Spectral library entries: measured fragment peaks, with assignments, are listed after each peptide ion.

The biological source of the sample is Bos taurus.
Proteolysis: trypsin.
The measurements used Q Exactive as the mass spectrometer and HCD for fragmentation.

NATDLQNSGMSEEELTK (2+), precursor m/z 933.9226
1681.777	81 = y15,
1581.725	119 = y14 13C,
1580.721	74 = y14,
1466.668	111,
1465.691	109 = y13,
1352.613	255 = y12,
1335.571	207 = y12-NH3,
1334.609	89,
1226.556	93,
1224.540	530 = y11,
1207.518	94 = y11-NH3,
1110.486	296 = y10,
1025.464	70,
1023.467	351 = y9,
966.443	61 = y8,
925.411	106 = p-NH3++,
917.421	59,
916.440	107,
870.472	999,
835.404	222 = y7,
830.341	58,
819.448	301,
808.360	55,
788.359	102,
755.442	64,
754.324	61,
753.989	68,
748.371	67 = y6,
724.365	68,
722.293	49,
675.286	65,
672.410	512,
643.301	88 = b6,
619.330	84 = y5,
616.242	47,
611.275	64,
526.303	66,
515.245	150 = b5,
498.216	88 = b5-NH3,
497.242	48 = b5-H2O,
490.288	71 = y4,
487.249	72 = a5,
471.837	61,
470.229	65,
458.228	48 = int. TDLQ,
413.217	51,
402.163	254 = b4,
384.152	85 = b4-H2O,
361.244	86 = y3,
303.998	150,
303.620	41,
288.118	45 = int. ATD,
287.135	50 = b3,
262.141	86,
248.161	144 = y2,
244.165	95,
242.150	74 = int. LQ,
238.964	57,
217.081	53 = int. TD,
216.537	522,
186.087	209 = b2,
158.093	123 = a2,
147.113	173 = y1
P(correct): 0.99

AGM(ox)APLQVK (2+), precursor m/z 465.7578
909.415	56,
802.446	50 = y7,
775.438	54,
758.406	60,
750.396	91,
703.378	49,
687.404	299,
671.385	82,
669.391	81,
655.414	694 = y6,
647.382	83,
584.377	999 = y5,
576.795	70,
561.801	53,
558.362	220,
548.310	54,
544.285	131,
531.276	49,
487.325	74 = y4,
477.739	66,
463.741	50,
459.292	264,
440.286	119,
438.272	98 = int. PLQV,
433.759	297 = p-CH4SO++,
410.239	59 = int. APLQ,
401.729	69 = y7++,
398.240	80,
374.240	96 = y3,
374.120	84,
369.729	205 = y7-CH4SO++,
357.213	61 = y3-NH3,
356.230	58 = y3-H2O,
347.139	89 = b4,
339.202	203 = int. PLQ,
319.142	54 = a4,
299.172	63,
292.692	72 = y5++,
283.140	64 = b4-CH4SO,
276.101	443 = b3,
272.088	52,
260.197	129,
255.145	48,
246.181	92 = y2,
245.077	261,
244.165	361 = y4++,
229.118	61,
226.155	72,
219.080	86,
217.082	365,
216.045	156,
212.103	62 = b3-CH4SO,
205.064	123,
201.123	121,
200.103	66,
199.071	62,
197.165	61,
195.087	55,
191.085	140,
188.037	60,
181.061	111,
155.081	58,
147.113	248 = y1,
141.066	56
P(correct): 0.99

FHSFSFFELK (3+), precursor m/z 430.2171
683.370	79 = y5,
588.258	101 = b5-H2O,
536.310	447 = y4,
389.240	70 = y3,
371.231	175 = y3-H2O,
361.027	273,
360.029	999,
359.027	321,
354.661	56,
354.164	127,
344.976	75,
343.998	72,
342.020	239,
341.017	81,
303.984	197,
296.150	77,
285.135	180 = b2,
277.119	102,
260.197	344 = y2,
249.124	93,
246.123	78,
225.868	54,
220.604	63,
216.124	298,
216.089	290,
216.062	426,
208.954	65,
207.113	81,
196.991	64,
168.055	58,
149.045	106,
147.113	95 = y1
P(correct): 0.99

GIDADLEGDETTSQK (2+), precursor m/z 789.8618
1408.620	144 = y13,
1293.595	146 = y12,
1251.648	93,
1222.543	388 = y11,
1168.572	108,
1107.521	293 = y10,
1069.500	88,
1047.471	99,
1036.556	101,
996.446	105,
994.431	814 = y9,
976.433	131 = y9-H2O,
941.463	117,
923.452	333,
867.410	177,
865.384	999 = y8,
804.413	136,
781.377	124,
772.441	203,
768.926	376,
719.356	138,
714.332	98 = b7,
713.683	102,
693.343	175 = y6,
683.348	160,
682.844	139,
656.341	100,
626.333	121,
601.248	127,
587.810	92,
585.295	152 = b6,
564.299	157 = y5,
543.260	147,
533.293	111,
532.288	100,
498.266	309,
491.282	448,
490.281	245,
472.202	329 = b5,
463.254	101 = y4,
454.197	140 = b5-H2O,
444.210	99 = a5,
428.289	290,
415.183	122 = int. IDAD,
362.207	161 = y3,
357.178	93 = b4,
329.183	90 = a4,
312.156	98,
304.004	127,
302.097	322 = int. DAD,
301.188	257,
301.116	97,
286.139	539 = b3,
275.170	101 = y2,
251.150	94,
249.161	120,
229.119	104 = int. ID,
217.126	623,
197.129	135,
175.120	124,
171.112	280 = b2,
159.077	100,
147.113	205 = y1,
143.118	551 = a2
P(correct): 0.99

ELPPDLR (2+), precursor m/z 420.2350
731.411	76,
706.341	238,
649.320	244,
628.405	35,
613.301	36,
608.279	127,
597.333	177 = y5,
552.267	271 = b5,
551.257	123,
534.255	178 = b5-H2O,
523.260	51,
503.216	64,
500.284	169 = y4,
498.341	123,
495.195	48,
438.173	999,
435.200	39,
428.288	87,
423.225	82,
414.232	112,
413.168	41,
411.252	42,
410.178	179,
405.214	155,
403.135	46,
392.169	34,
367.136	275,
363.231	36,
356.147	172,
353.674	48,
351.139	48,
349.125	55,
341.040	74,
325.163	433,
316.157	40,
313.045	73,
310.110	61,
303.986	39,
299.172	367 = y5++,
294.182	324,
290.645	42,
288.203	208 = y2,
285.120	33,
284.124	49,
276.170	39,
262.135	52,
259.093	63,
253.093	313,
249.674	36,
244.165	58,
236.067	48,
227.103	145,
225.097	64,
216.775	126,
215.139	136 = a2,
207.113	45,
199.109	95,
197.128	62,
185.092	40,
175.119	54 = y1,
159.076	80,
155.081	98,
147.113	223,
141.066	86
P(correct): 0.90